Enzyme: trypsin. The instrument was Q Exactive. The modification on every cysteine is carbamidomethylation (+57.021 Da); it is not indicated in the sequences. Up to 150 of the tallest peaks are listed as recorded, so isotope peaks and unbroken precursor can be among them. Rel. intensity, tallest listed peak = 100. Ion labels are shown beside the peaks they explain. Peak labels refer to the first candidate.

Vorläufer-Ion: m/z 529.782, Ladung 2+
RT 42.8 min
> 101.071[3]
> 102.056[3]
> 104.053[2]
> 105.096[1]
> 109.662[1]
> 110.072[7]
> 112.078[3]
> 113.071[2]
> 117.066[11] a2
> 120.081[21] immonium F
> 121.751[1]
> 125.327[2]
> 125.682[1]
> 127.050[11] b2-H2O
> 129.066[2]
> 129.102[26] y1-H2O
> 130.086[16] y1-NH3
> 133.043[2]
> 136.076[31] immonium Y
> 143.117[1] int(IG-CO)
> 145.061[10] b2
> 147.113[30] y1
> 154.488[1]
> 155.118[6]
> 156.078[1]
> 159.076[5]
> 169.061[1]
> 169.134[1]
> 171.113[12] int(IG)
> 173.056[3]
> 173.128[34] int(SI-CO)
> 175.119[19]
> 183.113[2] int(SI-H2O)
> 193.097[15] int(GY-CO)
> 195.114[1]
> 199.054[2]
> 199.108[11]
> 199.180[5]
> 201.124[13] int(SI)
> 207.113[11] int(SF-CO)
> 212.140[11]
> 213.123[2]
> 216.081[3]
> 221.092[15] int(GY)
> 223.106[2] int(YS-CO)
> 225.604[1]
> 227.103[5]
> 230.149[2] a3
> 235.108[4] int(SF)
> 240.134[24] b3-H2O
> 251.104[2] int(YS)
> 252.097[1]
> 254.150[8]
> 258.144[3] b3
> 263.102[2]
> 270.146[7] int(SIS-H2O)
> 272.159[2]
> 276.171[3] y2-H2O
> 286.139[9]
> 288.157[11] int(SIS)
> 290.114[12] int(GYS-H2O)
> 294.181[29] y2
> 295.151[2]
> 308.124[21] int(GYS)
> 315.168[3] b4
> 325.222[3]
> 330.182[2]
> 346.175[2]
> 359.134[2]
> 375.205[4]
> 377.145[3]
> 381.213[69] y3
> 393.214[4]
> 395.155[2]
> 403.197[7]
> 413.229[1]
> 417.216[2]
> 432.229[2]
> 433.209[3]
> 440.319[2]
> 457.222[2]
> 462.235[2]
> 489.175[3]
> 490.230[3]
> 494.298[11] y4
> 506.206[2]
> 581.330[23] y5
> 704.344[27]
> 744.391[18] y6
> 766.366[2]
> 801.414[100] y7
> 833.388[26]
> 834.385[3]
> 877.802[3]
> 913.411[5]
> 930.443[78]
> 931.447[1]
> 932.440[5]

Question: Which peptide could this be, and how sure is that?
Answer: GSIGYSISFK 0.99
Likely interfering peptide: GDILGTVPEGSFTHR, 3+, precursor 529.27. Ions: b2 173.056, y1 175.119, b3 286.139, y3 413.229, y6 704.344, y7 833.388, y8 930.443